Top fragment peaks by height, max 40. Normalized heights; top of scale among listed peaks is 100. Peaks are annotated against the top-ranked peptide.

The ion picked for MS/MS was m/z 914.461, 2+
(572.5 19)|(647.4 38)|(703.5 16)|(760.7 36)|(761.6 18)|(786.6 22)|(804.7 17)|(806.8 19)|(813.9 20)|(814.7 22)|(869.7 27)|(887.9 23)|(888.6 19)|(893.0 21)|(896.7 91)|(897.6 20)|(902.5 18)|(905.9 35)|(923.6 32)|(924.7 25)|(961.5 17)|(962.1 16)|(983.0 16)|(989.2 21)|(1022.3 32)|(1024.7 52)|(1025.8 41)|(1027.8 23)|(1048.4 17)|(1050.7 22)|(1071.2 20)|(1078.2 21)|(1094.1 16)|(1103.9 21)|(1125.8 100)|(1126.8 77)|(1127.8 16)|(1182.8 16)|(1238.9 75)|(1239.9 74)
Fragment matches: 572.5 is b5-H2O, 647.4 is y5, 703.5 is b6, 760.7 is y6, 761.6 is y6 isotope, 786.6 is b7-H2O, 804.7 is b7, 888.6 is b8-NH3, 905.9 is precursor-H2O^2+, 923.6 is y7, 1024.7 is y8, 1025.8 is y8 isotope, 1050.7 is b9-H2O, 1125.8 is y9, 1126.8 is y9 isotope, 1238.9 is y10, 1239.9 is y10 isotope
Possible peptides:
1) AQSW[Trp->Kynurenin]LLTTYLDEDLR: 85%
Formula: C81H126N20O28 | Calculated mass: 1826.9050 Da | Share of listed intensity explained: 56% | Cleavages seen: 6 of 14 | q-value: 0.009 | Measured neutral mass: 1826.907 Da | Order not shown by the fragments: A1-L5, D11-R15

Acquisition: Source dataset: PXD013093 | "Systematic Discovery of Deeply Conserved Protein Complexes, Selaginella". The sample under study is from Selaginella moellendorffii. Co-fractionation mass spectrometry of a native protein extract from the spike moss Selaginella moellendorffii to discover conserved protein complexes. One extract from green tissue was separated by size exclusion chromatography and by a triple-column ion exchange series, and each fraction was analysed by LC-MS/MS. Sample conditions: run type: fraction series; material: green tissue; extract: native protein extract, size exclusion chromatography; fraction: SEC fraction 33. Proteins were subjected to digestion with trypsin. The instrument in this experiment was Orbitrap Fusion Lumos. The fragment scans are low resolution (about ±0.5 m/z).